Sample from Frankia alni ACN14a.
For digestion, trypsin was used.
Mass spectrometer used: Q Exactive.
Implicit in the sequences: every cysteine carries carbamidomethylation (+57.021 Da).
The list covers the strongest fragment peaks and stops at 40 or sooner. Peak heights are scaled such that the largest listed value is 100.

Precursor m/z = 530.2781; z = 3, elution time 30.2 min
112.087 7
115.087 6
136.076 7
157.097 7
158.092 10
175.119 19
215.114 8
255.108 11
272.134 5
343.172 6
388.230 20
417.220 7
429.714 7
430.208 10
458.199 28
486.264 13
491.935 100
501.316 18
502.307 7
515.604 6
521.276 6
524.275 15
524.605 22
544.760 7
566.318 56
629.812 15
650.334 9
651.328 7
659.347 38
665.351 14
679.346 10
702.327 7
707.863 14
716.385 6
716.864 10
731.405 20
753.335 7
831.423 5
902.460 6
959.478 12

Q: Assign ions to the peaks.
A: 175.119 = y1+, 388.230 = y4+, 501.316 = y5+, 731.405 = y7+, 566.318 = y10++, 659.347 = y12++, 491.935 = y13+++, 272.134 = b2+, 458.199 = b4+, 702.327 = b6+, 429.714 = b7++, 959.478 = b8+, 544.760 = b9++, 629.812 = b11++, 679.346 = b12++, 707.863 = b13++, 158.092 = y1-NH3+, 215.114 = y2-NH3+, 255.108 = b2-NH3+, 430.208 = a4+, 524.275 = precursor-H2O+++, 524.605 = precursor-NH3+++, 157.097 = int. GV, 343.172 = int. RGE, 112.087 = immonium R-NH3

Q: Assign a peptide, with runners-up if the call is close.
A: DRGEPFRTEIGVGR
Assignment confidence: 99%